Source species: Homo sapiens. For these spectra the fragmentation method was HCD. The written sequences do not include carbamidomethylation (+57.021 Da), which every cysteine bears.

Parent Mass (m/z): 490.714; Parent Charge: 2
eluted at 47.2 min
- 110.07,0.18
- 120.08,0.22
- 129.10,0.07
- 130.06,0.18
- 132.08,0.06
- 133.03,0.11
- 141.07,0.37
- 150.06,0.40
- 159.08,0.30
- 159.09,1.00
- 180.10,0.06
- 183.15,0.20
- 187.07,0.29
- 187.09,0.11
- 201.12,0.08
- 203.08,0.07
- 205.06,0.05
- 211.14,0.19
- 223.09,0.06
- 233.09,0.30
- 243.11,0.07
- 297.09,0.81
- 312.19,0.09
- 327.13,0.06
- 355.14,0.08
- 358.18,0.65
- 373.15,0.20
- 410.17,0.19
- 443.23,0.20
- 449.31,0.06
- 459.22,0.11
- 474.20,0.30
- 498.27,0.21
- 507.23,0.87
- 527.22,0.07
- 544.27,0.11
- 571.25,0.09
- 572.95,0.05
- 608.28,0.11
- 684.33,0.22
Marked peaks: 150.06 = y1, 159.08 = a2, 159.09 = immonium W, 183.15 = int PL-CO, 187.07 = b2, 211.14 = int PL, 233.09 = y2-CH4SO, 297.09 = y2, 312.19 = int TPL, 355.14 = b3-H2O, 358.18 = int PLM(+15.99), 373.15 = b3, 410.17 = y3, 443.23 = y4-CH4SO, 459.22 = int TPLM(+15.99), 474.20 = b4, 498.27 = int WTPL, 507.23 = y4, 571.25 = b5, 608.28 = y5, 684.33 = b6
Rank 1: ADWTPLM(+15.99)M, probability 98%
Elemental formula: C43H65N9O13S2 | Calculated mass: 979.4143 Da | Explained intensity: 77% | Backbone bonds with an ion: 6 of 7 | Source protein: Ankyrin repeat domain-containing protein 16 (ANKRD16, Q6P6B7) | Residues: 103-110 | Order not shown by the fragments: A1-D2